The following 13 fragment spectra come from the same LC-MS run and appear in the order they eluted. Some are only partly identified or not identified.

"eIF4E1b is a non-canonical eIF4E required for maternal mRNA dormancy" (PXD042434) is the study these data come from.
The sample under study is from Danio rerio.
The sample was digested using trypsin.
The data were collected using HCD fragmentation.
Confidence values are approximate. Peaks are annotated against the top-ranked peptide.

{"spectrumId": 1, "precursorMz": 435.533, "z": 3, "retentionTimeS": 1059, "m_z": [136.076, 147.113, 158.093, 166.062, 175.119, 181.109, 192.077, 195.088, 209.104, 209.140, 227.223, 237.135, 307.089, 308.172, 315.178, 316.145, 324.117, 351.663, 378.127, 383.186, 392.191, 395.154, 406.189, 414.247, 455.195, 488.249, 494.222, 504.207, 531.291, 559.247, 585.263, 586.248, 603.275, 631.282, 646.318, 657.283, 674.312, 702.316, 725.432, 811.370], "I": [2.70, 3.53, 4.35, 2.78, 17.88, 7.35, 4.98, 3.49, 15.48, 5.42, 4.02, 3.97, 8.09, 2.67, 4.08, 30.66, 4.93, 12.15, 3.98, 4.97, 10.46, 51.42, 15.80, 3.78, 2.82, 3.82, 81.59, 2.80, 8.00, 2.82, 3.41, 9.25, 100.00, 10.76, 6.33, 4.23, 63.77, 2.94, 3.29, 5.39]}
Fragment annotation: 603.275: b5, 494.222: y4, 674.312: b6, 395.154: y3, 316.145: y5++, 175.119: y1, 406.189: b7++, 209.104: internal-AH, 351.663: y6++, 631.282: y5, 586.248: b5-NH3, 307.089: y2-NH3, 181.109: internal-AH-CO, 646.318: a6, 209.140: internal-HV-CO, 811.370: b7, 324.117: y2, 158.093: y1-NH3, 657.283: b6-NH3, 378.127: y3-NH3, 237.135: internal-HV, 488.249: b4, 585.263: b5-H2O, 702.316: y6, 308.172: internal-AHV
ID: RETTDAHVAC[+45.9877]R [90%]
Protein match: Vitellogenin 2 (vtg2, Q1MTC4) | Residues: 1615-1625

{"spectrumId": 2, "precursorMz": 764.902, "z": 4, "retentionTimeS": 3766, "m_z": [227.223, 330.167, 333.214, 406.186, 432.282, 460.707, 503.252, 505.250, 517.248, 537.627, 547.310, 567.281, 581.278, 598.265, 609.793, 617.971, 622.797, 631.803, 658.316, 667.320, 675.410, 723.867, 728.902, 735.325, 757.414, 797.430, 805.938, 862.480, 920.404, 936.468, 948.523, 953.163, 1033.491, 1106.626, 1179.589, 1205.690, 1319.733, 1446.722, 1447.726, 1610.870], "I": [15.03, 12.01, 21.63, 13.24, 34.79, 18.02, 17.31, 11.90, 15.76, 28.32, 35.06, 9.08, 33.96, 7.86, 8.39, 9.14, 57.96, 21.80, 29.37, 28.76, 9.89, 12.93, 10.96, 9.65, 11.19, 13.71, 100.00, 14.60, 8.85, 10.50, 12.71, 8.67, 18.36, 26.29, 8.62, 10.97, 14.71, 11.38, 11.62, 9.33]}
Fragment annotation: 805.938: y15++, 622.797: b11-H2O++, 547.310: y5, 432.282: y4, 581.278: b10++, 658.316: b12-H2O++, 667.320: b12++, 537.627: y15+++, 1106.626: y10, 631.803: b11++, 333.214: y3, 1033.491: b9, 460.707: b8++, 517.248: b9++, 1319.733: y12, 862.480: y16++, 797.430: y15-NH3++, 406.186: internal-PGHN, 723.867: b13++, 948.523: y18++, 330.167: b3, 505.250: internal-PGHNV, 1447.726: b13 13C, 1446.722: b13, 757.414: y14++, 1205.690: y11, 728.902: y13++, 675.410: y6, 735.325: b6, 1610.870: y15, 617.971: b17+++, 920.404: b8, 598.265: b5
ID: SIEMHHQGLQTALPGHNVGFNIKN[+0.9840]VSVK [98%]
Modified residues: deamidation on N24 | Chemical formula: C134H214N40O40S | Protein match: Elongation factor 1-alpha (eef1a1l3, Q7ZWA1) | Residues: 316-343 | Order not shown by the fragments: S1-E3, M4-H5, Q7-G8, G19-I22, S26-K28

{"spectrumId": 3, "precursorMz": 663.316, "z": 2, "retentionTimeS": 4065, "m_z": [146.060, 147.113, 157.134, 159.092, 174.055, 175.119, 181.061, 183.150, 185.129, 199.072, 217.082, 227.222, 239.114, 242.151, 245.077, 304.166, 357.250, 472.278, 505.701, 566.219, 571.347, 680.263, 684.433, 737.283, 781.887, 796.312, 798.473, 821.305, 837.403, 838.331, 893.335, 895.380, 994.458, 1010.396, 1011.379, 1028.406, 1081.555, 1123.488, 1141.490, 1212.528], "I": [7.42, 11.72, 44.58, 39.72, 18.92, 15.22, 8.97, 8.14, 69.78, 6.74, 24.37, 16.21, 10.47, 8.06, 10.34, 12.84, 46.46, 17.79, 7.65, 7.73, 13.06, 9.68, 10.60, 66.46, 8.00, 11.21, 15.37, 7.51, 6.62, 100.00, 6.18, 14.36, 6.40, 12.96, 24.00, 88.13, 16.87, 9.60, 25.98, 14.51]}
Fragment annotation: 357.250: y3, 217.082: a2, 472.278: y4, 1081.555: y10, 798.473: y7, 571.347: y5, 147.113: y1, 684.433: y6, 245.077: b2
ID: DEN[-17.0265]GENLVDPIK [70%] / something else [30%]

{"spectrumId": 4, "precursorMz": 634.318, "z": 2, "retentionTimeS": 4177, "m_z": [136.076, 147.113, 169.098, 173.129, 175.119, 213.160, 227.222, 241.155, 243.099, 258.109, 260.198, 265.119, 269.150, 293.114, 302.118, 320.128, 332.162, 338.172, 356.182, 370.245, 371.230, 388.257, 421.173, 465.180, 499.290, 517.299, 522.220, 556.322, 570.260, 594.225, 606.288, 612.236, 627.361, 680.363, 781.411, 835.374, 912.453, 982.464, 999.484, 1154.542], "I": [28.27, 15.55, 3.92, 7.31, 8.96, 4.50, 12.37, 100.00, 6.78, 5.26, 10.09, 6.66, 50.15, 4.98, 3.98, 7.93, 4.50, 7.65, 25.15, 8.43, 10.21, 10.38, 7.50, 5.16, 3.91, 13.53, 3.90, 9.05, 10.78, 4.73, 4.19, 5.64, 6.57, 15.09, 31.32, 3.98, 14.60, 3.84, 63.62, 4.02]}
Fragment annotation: 241.155: a2, 999.484: y8, 269.150: b2, 781.411: y6, 136.076: Imm-Y, 356.182: b3, 147.113: y1, 680.363: y5, 912.453: y7, 517.299: y4, 570.260: b5-H2O, 388.257: y3, 371.230: y3-NH3, 260.198: y2, 370.245: y3-H2O, 320.128: internal-SMT, 338.172: b3-H2O, 421.173: internal-YEQ, 265.119: internal-TY, 258.109: internal-EQ, 293.114: internal-YE, 302.118: internal-SMT-H2O, 499.290: y4-H2O, 522.220: internal-TYEQ, 982.464: y8-NH3
ID: [+26.0157]-LESMTYEQLK [40%] / something else [60%]

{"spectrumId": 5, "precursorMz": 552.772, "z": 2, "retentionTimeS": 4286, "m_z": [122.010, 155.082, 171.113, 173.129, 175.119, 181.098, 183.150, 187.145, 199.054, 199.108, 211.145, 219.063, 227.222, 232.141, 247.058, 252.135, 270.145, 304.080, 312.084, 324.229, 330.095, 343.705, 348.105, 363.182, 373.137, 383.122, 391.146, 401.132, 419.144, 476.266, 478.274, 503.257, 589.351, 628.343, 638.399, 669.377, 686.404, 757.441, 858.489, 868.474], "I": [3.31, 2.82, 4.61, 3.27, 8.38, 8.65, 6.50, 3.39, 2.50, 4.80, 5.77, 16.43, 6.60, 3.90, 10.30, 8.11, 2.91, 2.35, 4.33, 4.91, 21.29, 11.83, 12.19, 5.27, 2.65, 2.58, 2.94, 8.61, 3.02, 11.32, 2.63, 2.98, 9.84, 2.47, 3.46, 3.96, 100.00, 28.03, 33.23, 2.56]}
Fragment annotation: 686.404: y6, 858.489: y8, 757.441: y7, 330.095: b3-H2O, 219.063: a2, 348.105: b3, 343.705: y6++, 476.266: y4, 247.058: b2, 589.351: y5, 181.098: internal-PT-H2O, 401.132: b4-H2O, 175.119: y1, 252.135: internal-PTA-H2O, 183.150: internal-PI-CO, 211.145: internal-PI, 363.182: y3, 324.229: internal-PIL, 199.108: internal-PT, 171.113: internal-PT-CO, 669.377: y6-NH3, 232.141: y2, 122.010: a1, 419.144: b4, 391.146: a4, 270.145: internal-PTA, 478.274: y9++
ID: C[+45.9877]PTAPILMGR [90%]
Protein match: Serine/threonine-protein kinase 31 isoform X1 (stk31, A0AC58HF18) | Residues: 46-55

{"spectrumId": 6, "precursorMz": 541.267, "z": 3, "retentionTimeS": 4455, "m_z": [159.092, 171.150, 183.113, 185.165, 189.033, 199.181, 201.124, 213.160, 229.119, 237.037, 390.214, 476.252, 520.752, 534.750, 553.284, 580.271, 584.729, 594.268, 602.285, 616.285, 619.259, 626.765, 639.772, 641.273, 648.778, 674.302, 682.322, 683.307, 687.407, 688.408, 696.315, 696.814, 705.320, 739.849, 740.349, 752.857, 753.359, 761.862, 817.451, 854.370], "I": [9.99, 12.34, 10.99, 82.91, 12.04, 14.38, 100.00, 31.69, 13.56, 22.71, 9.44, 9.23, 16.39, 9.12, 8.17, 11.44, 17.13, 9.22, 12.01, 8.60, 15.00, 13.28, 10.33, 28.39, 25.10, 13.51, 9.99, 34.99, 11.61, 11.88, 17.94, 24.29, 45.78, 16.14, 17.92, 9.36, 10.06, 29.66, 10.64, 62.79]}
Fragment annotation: 185.165: a2, 705.320: y12++, 213.160: b2, 761.862: y13++, 648.778: y11++, 696.814: y12-NH3++, 696.315: y12-H2O++, 639.772: y11-H2O++, 753.359: y13-NH3++, 752.857: y13-H2O++
ID: VLISATTENTYLMK + a calcium ion in place of two protons (+37.947 Da) (site open) [25%] / something else [75%]

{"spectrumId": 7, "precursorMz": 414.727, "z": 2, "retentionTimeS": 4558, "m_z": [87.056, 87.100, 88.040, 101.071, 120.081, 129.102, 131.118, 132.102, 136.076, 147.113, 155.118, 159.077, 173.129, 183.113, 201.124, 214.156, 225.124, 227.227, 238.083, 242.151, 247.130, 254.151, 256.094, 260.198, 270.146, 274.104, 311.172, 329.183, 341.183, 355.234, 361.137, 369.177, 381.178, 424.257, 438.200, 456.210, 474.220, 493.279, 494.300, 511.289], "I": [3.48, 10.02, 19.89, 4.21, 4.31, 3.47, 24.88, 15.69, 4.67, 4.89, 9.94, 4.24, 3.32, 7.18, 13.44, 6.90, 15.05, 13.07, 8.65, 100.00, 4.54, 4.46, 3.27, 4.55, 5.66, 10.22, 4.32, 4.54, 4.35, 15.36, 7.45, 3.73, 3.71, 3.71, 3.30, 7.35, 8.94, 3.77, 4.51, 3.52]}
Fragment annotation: 242.151: b2, 88.040: Imm-D, 132.102: y1, 355.234: b3, 225.124: b2-NH3, 201.124: internal-LS, 474.220: y5, 238.083: internal-S[-18.0106]AD-H2O, 456.210: y5-H2O, 183.113: internal-LS-H2O, 214.156: a2, 270.146: internal-LSS[-18.0106], 247.130: y2, 329.183: internal-QLS, 341.183: internal-LSS[-18.0106]A, 311.172: internal-QLS-H2O, 101.071: Imm-Q, 493.279: b5-H2O, 369.177: y4-H2O, 424.257: b4-H2O, 511.289: b5, 173.129: internal-LS-CO, 256.094: internal-S[-18.0106]AD
ID: LQLSS[-18.0106]ADI [60%] / LQLS[-18.0106]SADI [25%]
The peaks do not settle the modification site.
Protein match: Protein angel homolog 1 (angel1, A0A8M9Q6S3) | Residues: 660-667

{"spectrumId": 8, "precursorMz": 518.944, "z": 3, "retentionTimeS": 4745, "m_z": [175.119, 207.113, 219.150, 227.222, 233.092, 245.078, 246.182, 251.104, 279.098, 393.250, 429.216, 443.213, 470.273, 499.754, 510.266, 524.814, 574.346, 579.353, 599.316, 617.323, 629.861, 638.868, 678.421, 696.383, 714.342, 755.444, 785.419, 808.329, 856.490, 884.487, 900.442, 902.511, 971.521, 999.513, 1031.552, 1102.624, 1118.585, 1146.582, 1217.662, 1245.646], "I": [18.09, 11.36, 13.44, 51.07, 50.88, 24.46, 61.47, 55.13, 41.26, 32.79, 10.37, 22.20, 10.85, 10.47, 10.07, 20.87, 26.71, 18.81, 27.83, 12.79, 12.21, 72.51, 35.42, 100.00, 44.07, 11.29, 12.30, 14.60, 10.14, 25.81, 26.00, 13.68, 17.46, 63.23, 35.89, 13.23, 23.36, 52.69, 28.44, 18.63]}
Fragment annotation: 696.383: y12++, 638.868: y11++, 246.182: y2, 251.104: a2, 279.098: b2, 678.421: y6, 393.250: y3, 574.346: y10++, 245.078: internal-DE, 443.213: internal-DEVV, 524.814: y9++, 579.353: y5, 629.861: y11-H2O++, 470.273: internal-VVRN[+0.9840]
ID: YDEVVRN[+0.9840]VSVFVK [98%]
Modified residues: deamidation on N7 | Chemical formula: C71H111N17O22 | Protein match: Elongation factor 1-alpha (eef1a1l3, Q7ZWA1) | Residues: 192-204 | Order not shown by the fragments: V5-N7, S9-V10, V12-K13

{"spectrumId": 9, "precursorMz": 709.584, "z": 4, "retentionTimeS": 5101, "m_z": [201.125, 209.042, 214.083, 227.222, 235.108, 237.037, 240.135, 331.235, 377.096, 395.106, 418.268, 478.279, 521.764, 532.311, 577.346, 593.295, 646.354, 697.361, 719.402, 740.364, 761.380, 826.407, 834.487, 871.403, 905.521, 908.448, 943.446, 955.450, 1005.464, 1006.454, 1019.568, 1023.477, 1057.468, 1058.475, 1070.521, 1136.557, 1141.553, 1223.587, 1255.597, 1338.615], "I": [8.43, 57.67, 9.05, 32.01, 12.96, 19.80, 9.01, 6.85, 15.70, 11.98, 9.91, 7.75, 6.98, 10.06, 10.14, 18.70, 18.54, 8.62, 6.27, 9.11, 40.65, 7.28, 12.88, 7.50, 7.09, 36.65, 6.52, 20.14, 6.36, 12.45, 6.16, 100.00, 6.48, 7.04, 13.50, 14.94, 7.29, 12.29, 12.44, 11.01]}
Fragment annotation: 1023.477: y9, 209.042: a2, 761.380: y7, 908.448: y8, 237.037: b2, 646.354: y6, 377.096: b4-H2O, 1136.557: y10, 1070.521: b11, 1006.454: y9-NH3, 1255.597: b13, 1223.587: y11, 395.106: b4, 1338.615: y12, 532.311: y5, 418.268: y4, 201.125: y4-NH3++, 1141.553: b12, 331.235: y3, 1005.464: y9-H2O
ID: SC[+45.9877]GTVGLVHAVANNQDSIDFDNNSALK [90%]
Protein match: Ubiquitin carboxyl-terminal hydrolase (uchl1, Q7ZTI4) | Residues: 84-110

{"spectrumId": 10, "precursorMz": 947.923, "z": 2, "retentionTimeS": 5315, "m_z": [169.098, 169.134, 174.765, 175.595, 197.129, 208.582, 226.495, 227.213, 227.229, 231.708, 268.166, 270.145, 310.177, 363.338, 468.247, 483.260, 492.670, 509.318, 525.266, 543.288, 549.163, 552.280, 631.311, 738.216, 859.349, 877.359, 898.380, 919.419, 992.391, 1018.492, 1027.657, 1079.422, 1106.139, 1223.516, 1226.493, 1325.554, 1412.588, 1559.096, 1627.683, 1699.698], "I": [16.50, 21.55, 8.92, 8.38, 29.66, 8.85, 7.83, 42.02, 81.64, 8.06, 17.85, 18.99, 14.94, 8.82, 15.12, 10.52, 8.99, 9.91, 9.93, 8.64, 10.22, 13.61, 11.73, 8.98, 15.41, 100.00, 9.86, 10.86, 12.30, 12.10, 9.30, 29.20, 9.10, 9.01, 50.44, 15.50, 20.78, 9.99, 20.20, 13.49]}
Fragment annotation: 877.359: y7, 1226.493: y10, 197.129: b2, 1079.422: y9, 169.134: a2, 1412.588: y12, 1627.683: y14, 270.145: internal-PAT, 268.166: b3, 169.098: internal-PA, 1325.554: y11, 859.349: y7-H2O, 468.247: y4, 310.177: y2, 552.280: b6-H2O, 992.391: y8, 1018.492: b10, 631.311: y5, 483.260: b5, 898.380: y16++
ID: VPATNSVFSDPC[+45.9877]YGTYK [90%]

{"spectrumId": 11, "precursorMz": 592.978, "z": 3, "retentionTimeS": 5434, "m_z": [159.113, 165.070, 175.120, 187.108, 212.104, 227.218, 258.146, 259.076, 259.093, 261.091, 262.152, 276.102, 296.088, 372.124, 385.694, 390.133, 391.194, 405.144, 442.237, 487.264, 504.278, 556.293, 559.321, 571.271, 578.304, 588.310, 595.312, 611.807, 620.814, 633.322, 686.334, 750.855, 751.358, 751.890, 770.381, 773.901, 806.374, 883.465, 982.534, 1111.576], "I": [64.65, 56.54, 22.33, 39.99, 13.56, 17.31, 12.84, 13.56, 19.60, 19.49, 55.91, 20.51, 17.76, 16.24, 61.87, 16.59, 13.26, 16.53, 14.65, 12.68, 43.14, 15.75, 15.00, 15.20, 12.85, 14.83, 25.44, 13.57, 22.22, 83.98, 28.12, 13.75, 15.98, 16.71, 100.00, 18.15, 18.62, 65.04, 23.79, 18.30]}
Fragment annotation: 159.113: a2, 187.108: b2, 175.120: y1, 751.890: y14-NH3++, 588.310: y5, 258.146: b3, 487.264: y4
ID: SVALAILPGTLDTPTNR with a calcium ion in place of two protons (+37.947 Da) (unlocalised) [40%] / something else [60%]

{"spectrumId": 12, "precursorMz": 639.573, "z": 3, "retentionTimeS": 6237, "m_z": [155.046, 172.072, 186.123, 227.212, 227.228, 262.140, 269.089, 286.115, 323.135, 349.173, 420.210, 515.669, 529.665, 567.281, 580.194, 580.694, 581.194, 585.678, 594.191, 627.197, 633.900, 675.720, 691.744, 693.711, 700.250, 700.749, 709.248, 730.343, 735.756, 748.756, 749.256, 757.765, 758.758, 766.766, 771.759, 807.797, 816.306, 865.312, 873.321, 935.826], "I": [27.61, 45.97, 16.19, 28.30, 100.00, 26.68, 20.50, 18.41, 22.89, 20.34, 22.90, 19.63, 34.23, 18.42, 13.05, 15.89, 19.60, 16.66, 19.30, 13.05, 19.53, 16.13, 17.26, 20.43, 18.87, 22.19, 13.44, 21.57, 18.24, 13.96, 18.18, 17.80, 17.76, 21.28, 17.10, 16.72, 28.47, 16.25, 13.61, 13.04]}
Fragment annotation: 172.072: b2, 816.306: y13++, 155.046: b2-NH3, 262.140: y2, 420.210: y4, 700.749: y11-NH3++, 730.343: y6, 766.766: y12++, 269.089: b3-NH3, 349.173: y3, 633.900: precursor-NH3+++, 700.250: y11-H2O++, 567.281: y5, 286.115: b3, 757.765: y12-H2O++, 807.797: y13-NH3++, 873.321: y14++, 709.248: y11++
ID: GNNVDEMMEEYFASDK with a calcium ion in place of two protons (+37.947 Da); the site is not settled [90%]
Protein match: Inactive all-trans-retinol 13,14-reductase (retsatl, B0S6C5) | Residues: 407-422

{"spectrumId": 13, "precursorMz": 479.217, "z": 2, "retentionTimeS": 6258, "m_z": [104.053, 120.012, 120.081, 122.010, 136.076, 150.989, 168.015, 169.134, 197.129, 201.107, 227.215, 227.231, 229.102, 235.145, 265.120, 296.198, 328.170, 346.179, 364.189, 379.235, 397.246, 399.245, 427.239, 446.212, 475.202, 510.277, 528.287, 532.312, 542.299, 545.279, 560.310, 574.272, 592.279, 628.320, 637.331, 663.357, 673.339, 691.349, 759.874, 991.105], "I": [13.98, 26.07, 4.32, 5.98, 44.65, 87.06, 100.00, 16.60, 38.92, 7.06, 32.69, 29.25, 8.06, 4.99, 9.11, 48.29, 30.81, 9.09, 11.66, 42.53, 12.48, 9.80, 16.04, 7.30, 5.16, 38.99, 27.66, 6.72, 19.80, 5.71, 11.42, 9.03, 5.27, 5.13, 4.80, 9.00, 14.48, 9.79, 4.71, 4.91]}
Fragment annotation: 168.015: y1, 296.198: internal-PVV, 136.076: Imm-Y, 510.277: b5-H2O, 328.170: b3, 528.287: b5, 427.239: b4, 673.339: b6-H2O, 104.053: Imm-M, 397.246: internal-PVVT, 364.189: internal-VTY, 560.310: internal-PVVTY, 399.245: a4, 691.349: b6, 346.179: internal-VTY-H2O, 663.357: a6, 229.102: b2, 201.107: a2
ID: MPVVTYVC[+45.9877] [90%]